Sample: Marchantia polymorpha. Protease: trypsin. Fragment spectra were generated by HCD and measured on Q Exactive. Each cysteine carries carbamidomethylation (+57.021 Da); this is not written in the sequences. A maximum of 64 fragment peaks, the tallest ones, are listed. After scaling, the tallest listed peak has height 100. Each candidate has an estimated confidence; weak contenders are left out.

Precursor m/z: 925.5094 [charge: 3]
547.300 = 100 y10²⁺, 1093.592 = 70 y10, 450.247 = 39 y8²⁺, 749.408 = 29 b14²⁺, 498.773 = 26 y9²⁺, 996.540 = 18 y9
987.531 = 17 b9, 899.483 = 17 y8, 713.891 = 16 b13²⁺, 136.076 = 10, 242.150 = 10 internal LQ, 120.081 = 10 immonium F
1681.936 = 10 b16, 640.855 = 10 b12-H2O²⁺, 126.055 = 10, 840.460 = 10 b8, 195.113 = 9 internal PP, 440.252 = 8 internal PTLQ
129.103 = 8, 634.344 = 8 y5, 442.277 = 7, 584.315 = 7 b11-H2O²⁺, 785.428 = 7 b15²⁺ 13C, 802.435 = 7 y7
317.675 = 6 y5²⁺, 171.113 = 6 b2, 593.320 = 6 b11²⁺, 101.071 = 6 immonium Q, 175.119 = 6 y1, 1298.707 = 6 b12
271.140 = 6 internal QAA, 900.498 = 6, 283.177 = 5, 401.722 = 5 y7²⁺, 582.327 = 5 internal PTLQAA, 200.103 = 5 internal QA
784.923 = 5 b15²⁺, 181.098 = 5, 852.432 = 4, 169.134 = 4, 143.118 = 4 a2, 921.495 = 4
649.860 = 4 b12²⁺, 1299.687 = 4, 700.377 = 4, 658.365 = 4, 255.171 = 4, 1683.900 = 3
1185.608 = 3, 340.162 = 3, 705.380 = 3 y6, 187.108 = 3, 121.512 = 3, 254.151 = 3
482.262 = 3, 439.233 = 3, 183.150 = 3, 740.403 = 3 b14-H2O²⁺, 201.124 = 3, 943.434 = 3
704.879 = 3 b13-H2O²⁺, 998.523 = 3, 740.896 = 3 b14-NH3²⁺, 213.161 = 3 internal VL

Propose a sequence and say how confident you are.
{"AVVLRGEDFPTLQAALPPPPAPPQHR": "99%"}

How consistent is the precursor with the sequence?
Calc. m/z 925.5082, error +1.3 ppm.

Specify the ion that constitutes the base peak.
Ion: y10²⁺. m/z: 547.300. Corresponds to the last 10 residues (PPPPAPPQHR), charge 2+.

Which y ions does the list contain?
y1, y5, y6, y7, y8, y9 and y10.